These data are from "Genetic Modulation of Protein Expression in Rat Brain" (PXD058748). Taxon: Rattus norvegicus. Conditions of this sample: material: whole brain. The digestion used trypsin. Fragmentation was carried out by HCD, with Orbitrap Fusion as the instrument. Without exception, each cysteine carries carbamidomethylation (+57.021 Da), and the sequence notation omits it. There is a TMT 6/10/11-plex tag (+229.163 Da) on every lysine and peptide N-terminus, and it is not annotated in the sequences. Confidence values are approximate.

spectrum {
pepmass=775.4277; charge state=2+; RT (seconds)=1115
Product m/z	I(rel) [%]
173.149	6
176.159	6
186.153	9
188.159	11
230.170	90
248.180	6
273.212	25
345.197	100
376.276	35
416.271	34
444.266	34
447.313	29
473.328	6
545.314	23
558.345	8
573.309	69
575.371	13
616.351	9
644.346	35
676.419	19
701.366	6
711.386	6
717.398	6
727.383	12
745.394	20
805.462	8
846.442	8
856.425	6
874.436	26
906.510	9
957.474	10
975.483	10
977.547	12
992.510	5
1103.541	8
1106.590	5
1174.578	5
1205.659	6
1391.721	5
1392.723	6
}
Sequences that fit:
- DVEATETQAK (prob. 0.99)
Modified residues: only the fixed ones
Molecular formula: C60[13C]8H114N14[15N]2O24
Monoisotopic mass: 1548.8401 Da
Explained intensity: 87%
Cleavages seen: 9 of 9
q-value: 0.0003
Residues whose order the peaks leave open: none
Annotation:
376.28,y1 +K
447.31,y2 +A
575.37,y3 +Q
676.42,y4 +T
805.46,y5 +E
906.51,y6 +T
977.55,y7 +A
1106.59,y8 +E
1205.66,y9 +V
345.20,b1 +D
444.27,b2 +V
573.31,b3 +E
644.35,b4 +A
745.39,b5 +T
874.44,b6 +E
975.48,b7 +T
1103.54,b8 +Q
1174.58,b9 +A
558.35,y3-17
727.38,b5-18
856.43,b6-18
957.47,b7-18
416.27,a2
545.31,a3
616.35,a4
717.40,a5
846.44,a6
230.17,cleaved tag